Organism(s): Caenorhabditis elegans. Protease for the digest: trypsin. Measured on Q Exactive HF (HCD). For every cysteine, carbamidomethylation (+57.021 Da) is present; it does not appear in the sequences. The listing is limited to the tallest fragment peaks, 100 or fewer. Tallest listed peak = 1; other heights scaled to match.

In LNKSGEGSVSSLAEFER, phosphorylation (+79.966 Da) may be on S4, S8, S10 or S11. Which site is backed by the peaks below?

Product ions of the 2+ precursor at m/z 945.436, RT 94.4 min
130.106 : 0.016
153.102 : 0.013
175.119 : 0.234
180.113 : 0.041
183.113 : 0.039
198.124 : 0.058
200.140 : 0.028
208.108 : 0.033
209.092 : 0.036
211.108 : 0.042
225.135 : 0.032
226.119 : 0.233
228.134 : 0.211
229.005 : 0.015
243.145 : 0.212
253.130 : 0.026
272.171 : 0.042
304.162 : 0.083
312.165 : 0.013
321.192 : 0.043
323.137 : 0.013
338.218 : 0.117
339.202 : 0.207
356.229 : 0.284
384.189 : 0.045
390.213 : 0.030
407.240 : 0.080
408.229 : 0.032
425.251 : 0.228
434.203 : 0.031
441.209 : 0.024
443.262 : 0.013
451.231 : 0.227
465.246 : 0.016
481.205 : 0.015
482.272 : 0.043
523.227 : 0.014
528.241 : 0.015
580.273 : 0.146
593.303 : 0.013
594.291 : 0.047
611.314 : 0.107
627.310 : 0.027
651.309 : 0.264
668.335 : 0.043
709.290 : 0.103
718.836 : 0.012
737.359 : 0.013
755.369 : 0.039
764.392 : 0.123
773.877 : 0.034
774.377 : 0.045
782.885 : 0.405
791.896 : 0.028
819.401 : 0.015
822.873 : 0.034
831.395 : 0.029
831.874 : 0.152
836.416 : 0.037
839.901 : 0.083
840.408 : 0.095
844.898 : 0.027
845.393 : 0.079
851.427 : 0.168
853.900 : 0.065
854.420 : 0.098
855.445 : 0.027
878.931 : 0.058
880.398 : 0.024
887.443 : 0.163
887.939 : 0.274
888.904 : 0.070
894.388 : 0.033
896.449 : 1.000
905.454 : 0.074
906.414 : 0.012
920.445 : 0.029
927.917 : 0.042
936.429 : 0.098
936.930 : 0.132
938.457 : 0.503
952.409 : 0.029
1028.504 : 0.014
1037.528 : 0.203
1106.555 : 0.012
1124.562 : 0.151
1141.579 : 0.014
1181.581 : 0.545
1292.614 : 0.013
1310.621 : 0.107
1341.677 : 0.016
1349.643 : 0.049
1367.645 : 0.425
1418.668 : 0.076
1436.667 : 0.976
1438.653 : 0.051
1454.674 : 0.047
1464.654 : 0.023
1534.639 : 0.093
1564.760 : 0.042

With the modification at S4, the peptide reads LNKS(ph)GEGSVSSLAEFER. Checked against y10 at 1124.562, y11 at 1181.581 and y13 at 1367.645: S4 fits, no fit for S8. Agreement with y8 at 938.457, y11 at 1181.581 and y13 at 1367.645 is found for S4 but not for S10. Supporting ion data: y8 at 938.457, y11 at 1181.581 and y13 at 1367.645. Fit: S4, not S11.

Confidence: almost certain
Labelled peaks: 175.12 y1; 200.14 a2; 211.11 b2-NH3; 228.13 b2; 243.15 int. NK; 304.16 y2; 338.22 b3-H2O; 339.20 b3-NH3; 356.23 b3; 425.25 b4-H3PO4; 434.20 y3-NH3; 451.23 y3; 482.27 b5-H3PO4; 523.23 b4; 580.27 y4; 611.31 b6-H3PO4; 651.31 y5; 668.34 b7-H3PO4; 709.29 b6; 718.84 y14-H3PO4++; 755.37 b8-H3PO4; 764.39 y6; 782.89 y15-H3PO4++; 822.87 y15-H2O++; 831.87 y15++; 839.90 y16-H3PO4++; 840.41 y16-H3PO4++ M+1; 851.43 y7; 896.45 precursor-H3PO4++; 920.45 y8-H2O; 936.43 precursor-H2O++; 936.93 precursor-NH3++; 938.46 y8; 952.41 b9; 1028.50 b11-H3PO4; 1037.53 y9; 1106.56 y10-H2O; 1124.56 y10; 1141.58 b12-H3PO4; 1181.58 y11; 1292.61 y12-H2O; 1341.68 b14-H3PO4; 1349.64 y13-H2O; 1367.65 y13; 1436.67 y14-H3PO4; 1534.64 y14; 1564.76 y15-H3PO4